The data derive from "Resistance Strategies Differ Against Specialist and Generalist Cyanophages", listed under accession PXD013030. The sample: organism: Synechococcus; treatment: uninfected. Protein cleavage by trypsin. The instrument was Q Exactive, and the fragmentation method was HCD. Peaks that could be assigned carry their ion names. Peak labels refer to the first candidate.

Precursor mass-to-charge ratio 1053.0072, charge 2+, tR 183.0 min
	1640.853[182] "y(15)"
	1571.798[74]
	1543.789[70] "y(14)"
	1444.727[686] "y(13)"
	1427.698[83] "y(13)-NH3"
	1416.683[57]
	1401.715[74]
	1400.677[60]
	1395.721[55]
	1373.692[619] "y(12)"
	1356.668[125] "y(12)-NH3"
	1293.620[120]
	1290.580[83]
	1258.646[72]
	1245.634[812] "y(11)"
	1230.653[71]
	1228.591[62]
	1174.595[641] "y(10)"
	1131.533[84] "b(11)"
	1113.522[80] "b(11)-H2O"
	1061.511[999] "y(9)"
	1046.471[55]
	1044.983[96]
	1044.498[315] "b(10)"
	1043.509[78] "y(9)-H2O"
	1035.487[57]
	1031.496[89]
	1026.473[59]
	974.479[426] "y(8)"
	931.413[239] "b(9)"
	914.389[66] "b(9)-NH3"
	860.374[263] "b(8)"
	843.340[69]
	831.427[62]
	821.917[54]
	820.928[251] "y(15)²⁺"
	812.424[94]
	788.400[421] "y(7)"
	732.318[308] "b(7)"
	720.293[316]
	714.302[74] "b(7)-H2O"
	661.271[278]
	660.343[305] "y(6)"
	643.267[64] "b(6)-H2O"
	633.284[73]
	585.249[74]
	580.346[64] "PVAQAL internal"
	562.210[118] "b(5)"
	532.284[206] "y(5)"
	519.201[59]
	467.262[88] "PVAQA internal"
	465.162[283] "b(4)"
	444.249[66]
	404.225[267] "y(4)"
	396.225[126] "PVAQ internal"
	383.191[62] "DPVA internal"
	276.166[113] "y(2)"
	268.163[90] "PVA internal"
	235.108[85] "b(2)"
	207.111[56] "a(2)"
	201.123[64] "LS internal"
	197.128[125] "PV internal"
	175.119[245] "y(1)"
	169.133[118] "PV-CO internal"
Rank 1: FSDDPVAQALSWQQQGATR
How sure: 99%
Calculated mass: 2103.9974 Da; Error: +1.2 ppm; Matched intensity: 81%